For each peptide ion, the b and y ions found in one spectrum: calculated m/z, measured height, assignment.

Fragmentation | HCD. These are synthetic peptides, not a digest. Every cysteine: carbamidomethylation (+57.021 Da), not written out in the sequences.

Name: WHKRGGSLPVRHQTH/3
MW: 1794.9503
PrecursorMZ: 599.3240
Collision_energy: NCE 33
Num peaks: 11
156.0768 100 y1
257.1244 13 y2
324.1455 14 b2
437.7357 18 y7^2
461.7539 18 b8^2
637.8651 21 b11^2
736.9133 31 y13^2
770.4238 22 b13^2
820.9477 40 b14^2
874.4642 25 y7
922.5006 15 b8

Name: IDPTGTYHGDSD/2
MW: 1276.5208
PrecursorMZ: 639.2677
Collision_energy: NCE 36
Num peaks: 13
134.0448 7 y1
221.0768 19 y2
229.1183 26 b2
336.1038 1 y3
393.1252 2 y4
525.2122 29 y10^2
530.1841 100 y5
693.2474 26 y6
794.2952 12 y7
851.3166 75 y8
952.3643 95 y9
1049.4170 43 y10
1164.4440 7 y11

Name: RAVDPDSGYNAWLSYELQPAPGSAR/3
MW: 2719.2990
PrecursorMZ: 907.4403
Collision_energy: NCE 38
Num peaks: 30
175.1190 13 y1
244.1348 6 y5^2
246.1561 2 y2
327.2139 4 b3
333.1881 1 y3
390.2096 3 y4
442.2408 68 b4
481.2223 2 b9^2
487.2623 30 y5
538.2438 5 b10^2
539.2936 1 b5
558.2994 7 y6
573.7623 14 b11^2
654.3206 15 b6
655.3522 100 y7
666.8020 4 b12^2
723.3441 2 b13^2
741.3526 3 b7
783.4108 19 y8
798.3741 10 b8
896.4948 16 y9
961.4374 7 b9
1025.5375 9 y10
1075.4803 7 b10
1146.5175 24 b11
1188.6007 7 y11
1275.6328 14 y12
1332.5967 7 b12
1388.7168 5 y13
1445.6808 2 b13

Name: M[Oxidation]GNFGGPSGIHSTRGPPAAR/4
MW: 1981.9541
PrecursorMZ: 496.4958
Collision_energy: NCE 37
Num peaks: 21
175.1190 23 y1
205.0641 33 b2
319.1071 12 b3
350.5248 31 y10^3
407.2267 3 y12^3
413.2381 8 y8^2
414.2459 9 y4
436.2373 8 y13^3
456.7541 59 y9^2
468.5883 34 y14^3
487.5954 24 y15^3
506.6026 13 y16^3
511.2987 8 y5
525.2836 94 y10^2
568.3202 15 y6
581.8256 18 y11^2
610.3364 62 y12^2
653.8524 100 y13^2
702.3787 37 y14^2
730.8895 30 y15^2
759.4002 57 y16^2

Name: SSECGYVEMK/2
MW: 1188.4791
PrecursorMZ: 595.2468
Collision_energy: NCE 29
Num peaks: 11
147.1128 39 y1
175.0713 40 b2
278.1533 46 y2
304.1139 9 b3
407.1959 45 y3
443.6935 24 y7^2
506.2643 39 y4
669.3276 25 y5
726.3491 97 y6
886.3798 100 y7
1015.4223 61 y8

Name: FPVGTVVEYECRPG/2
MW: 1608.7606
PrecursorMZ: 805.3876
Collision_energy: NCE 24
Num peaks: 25
173.0921 12 y2
245.1284 60 b2
329.1932 8 y3
344.1969 44 b3
401.2183 17 b4
489.2238 27 y4
502.2660 20 b5
601.3344 37 b6
618.2664 23 y5
683.3270 5 y12^2
700.4028 20 b7
719.3452 44 b12^2
731.8534 97 y13^2
781.3298 47 y6
829.4454 14 b8
910.3723 65 y7
992.5088 5 b9
1009.4407 100 y8
1108.5092 44 y9
1121.5514 7 b10
1209.5569 23 y10
1266.5784 97 y11
1365.6467 43 y12
1437.6831 5 b12
1462.6995 2 y13

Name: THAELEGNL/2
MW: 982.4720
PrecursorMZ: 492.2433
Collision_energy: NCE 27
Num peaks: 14
132.1019 54 y1
239.1139 31 b2
246.1448 21 y2
303.1663 7 y3
310.1510 22 b3
341.1638 13 b6^2
369.6745 6 b7^2
426.6960 2 b8^2
432.2089 2 y4
439.1936 56 b4
552.2776 96 b5
681.3203 100 b6
738.3417 55 b7
852.3846 79 b8

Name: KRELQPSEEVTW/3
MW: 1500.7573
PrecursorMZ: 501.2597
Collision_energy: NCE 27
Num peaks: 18
205.0972 91 y1
306.1448 54 y2
328.1979 2 b5^2
376.7243 1 b6^2
405.2133 1 y3
420.2403 2 b7^2
484.7616 10 b8^2
527.3300 2 b4
549.2829 76 b9^2
598.8171 100 b10^2
649.3409 86 b11^2
655.3886 20 b5
687.3384 1 y11^2
752.4413 1 b6
839.4734 1 b7
968.5160 2 b8
1097.5586 6 b9
1196.6270 1 b10

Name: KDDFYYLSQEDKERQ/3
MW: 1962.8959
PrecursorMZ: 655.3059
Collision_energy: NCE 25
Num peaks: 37
147.0764 15 y1
244.1292 14 b2
280.6612 18 y4^2
303.1775 10 y2
338.1747 15 y5^2
359.1561 17 b3
402.6960 6 y6^2
416.6792 3 b6^2
432.2201 13 y3
466.7253 9 y7^2
473.2213 4 b7^2
506.2245 8 b4
510.2412 34 y8^2
516.7373 5 b8^2
560.3151 12 y4
566.7833 19 y9^2
645.2878 2 b10^2
648.3149 39 y10^2
669.2878 23 b5
675.3420 24 y5
729.8466 32 y11^2
803.3808 34 y12^2
804.3846 27 y6
831.3701 3 b13^2
832.3512 30 b6
860.8943 41 y13^2
909.4207 10 b14^2
918.4078 100 y14^2
932.4432 10 y7
945.4352 13 b7
1019.4752 20 y8
1032.4673 5 b8
1132.5593 7 y9
1160.5259 2 b9
1289.5685 1 b10
1295.6227 2 y10
1404.5955 2 b11

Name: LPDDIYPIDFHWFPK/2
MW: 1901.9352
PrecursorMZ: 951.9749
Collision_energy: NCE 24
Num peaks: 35
147.1128 1 y1
211.1441 4 b2
244.1656 31 y2
326.1711 6 b3
391.2340 13 y3
441.1980 45 b4
554.2820 39 b5
577.3133 8 y4
593.8058 4 y9^2
663.8219 4 b11^2
675.3375 5 y10^2
714.3722 5 y5
717.3454 45 b6
731.8795 2 y11^2
756.8615 6 b12^2
789.3930 5 y12^2
814.3981 2 b7
830.3958 11 b13^2
846.9065 4 y13^2
861.4406 13 y6
878.9221 1 b14^2
895.4329 28 y14^2
927.4822 4 b8
976.4676 8 y7
1042.5092 8 b9
1089.5516 3 y8
1186.6044 100 y9
1189.5775 1 b10
1326.6365 4 b11
1349.6677 42 y10
1462.7518 6 y11
1512.7158 7 b12
1577.7787 2 y12
1659.7842 13 b13
1692.8057 5 y13

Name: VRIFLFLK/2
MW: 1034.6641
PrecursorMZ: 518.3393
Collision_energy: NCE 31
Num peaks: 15
147.1128 46 y1
256.1768 3 b2
260.1969 24 y2
315.2103 3 b5^2
369.2609 1 b3
388.7445 3 b6^2
407.2653 7 y3
468.8051 1 y7^2
516.3293 9 b4
520.3494 2 y4
629.4133 46 b5
667.4178 2 y5
776.4818 100 b6
780.5018 5 y6
889.5658 48 b7

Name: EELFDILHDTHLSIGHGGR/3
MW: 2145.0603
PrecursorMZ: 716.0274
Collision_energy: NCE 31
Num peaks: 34
175.1190 10 y1
232.1404 2 y2
242.1248 3 y5^2
259.0925 88 b2
289.1619 13 y3
372.1765 22 b3
398.7249 7 y8^2
426.2208 14 y4
467.2543 13 y9^2
483.2422 56 y5
517.7781 23 y10^2
519.2449 2 b4
575.2916 20 y11^2
596.3263 29 y6
634.2719 6 b5
643.8210 96 y12^2
675.8199 11 b11^2
683.3583 100 y7
700.3631 70 y13^2
732.3619 3 b12^2
747.3560 2 b6
756.9052 40 y14^2
775.8779 2 b13^2
796.4424 50 y8
814.4186 81 y15^2
887.9528 73 y16^2
933.5013 24 y9
944.4948 39 y17^2
1009.0161 6 y18^2
1034.5490 27 y10
1112.5259 6 b9
1149.5759 28 y11
1213.5735 3 b10
1286.6349 12 y12

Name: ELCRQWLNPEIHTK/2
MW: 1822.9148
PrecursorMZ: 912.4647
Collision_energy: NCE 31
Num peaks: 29
147.1128 4 y1
248.1605 30 y2
385.2194 100 y3
493.7475 2 b7^2
498.3035 39 y4
550.7689 11 b8^2
559.2657 11 b4
599.2953 6 b9^2
627.3461 3 y5
663.8166 17 b10^2
687.3243 8 b5
711.3860 2 y11^2
720.3586 8 b11^2
724.3988 56 y6
788.8881 58 b12^2
791.4014 2 y12^2
838.4418 22 y7
839.4119 61 b13^2
847.9434 14 y13^2
873.4036 14 b6
951.5258 9 y8
986.4877 36 b7
1100.5305 93 b8
1137.6051 7 y9
1197.5834 4 b9
1265.6637 3 y10
1326.6260 94 b10
1439.7100 80 b11
1576.7689 7 b12